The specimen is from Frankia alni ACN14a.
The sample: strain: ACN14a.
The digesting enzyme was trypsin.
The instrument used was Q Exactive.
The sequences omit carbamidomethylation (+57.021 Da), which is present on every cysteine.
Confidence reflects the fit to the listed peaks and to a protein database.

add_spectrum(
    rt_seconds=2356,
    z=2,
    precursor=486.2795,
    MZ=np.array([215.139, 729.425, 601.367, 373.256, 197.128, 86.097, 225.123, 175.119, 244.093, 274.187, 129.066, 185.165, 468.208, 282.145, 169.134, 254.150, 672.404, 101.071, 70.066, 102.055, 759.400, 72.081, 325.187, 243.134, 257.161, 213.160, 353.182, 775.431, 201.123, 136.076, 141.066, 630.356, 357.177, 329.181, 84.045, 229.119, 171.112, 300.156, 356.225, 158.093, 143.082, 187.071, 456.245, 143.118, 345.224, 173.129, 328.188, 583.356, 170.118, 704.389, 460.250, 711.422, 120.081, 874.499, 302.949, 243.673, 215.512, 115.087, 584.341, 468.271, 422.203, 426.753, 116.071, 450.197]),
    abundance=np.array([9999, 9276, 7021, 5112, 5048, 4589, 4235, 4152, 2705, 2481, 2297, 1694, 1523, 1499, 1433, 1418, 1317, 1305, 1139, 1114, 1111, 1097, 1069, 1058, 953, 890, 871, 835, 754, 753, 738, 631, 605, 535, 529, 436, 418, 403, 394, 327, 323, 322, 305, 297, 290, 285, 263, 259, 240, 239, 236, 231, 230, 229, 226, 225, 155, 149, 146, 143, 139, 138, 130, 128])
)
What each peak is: 175.119 (y1), 274.187 (y2), 373.256 (y3), 243.673 (y4++), 601.367 (y5), 672.404 (y6), 729.425 (y7), 243.134 (b2), 300.156 (b3), 158.093 (y1-NH3), 257.161 (y2-NH3), 356.225 (y3-NH3), 583.356 (y5-H2O), 584.341 (y5-NH3), 225.123 (b2-H2O), 282.145 (b3-H2O), 353.182 (b4-H2O), 468.208 (b5-H2O), 102.055 (a1), 215.139 (a2), 101.071 (internal GA-CO), 129.066 (internal GA), 143.118 (internal LG-CO), 171.112 (internal LG), 187.071 (internal AD), 201.123 (internal DI-CO), 229.119 (internal DI), 244.093 (internal GAD), 328.188 (internal DIV), 357.177 (internal LGAD), 72.081 (V immonium), 84.045 (E-H2O immonium), 86.097 (L/I immonium)
What it could be:
1. ELGADIVVR | 99%
Modified residues: none
Elemental formula: C42H74N12O14
Neutral mass: 970.544 Da
Residues the ladder does not order: E1-L2
Probable second peptide in the scan: VLEGLDAVR (2+), giving 213.160 (b2), 345.224 (y3), 460.250 (y4), 630.356 (y6), 759.400 (y7)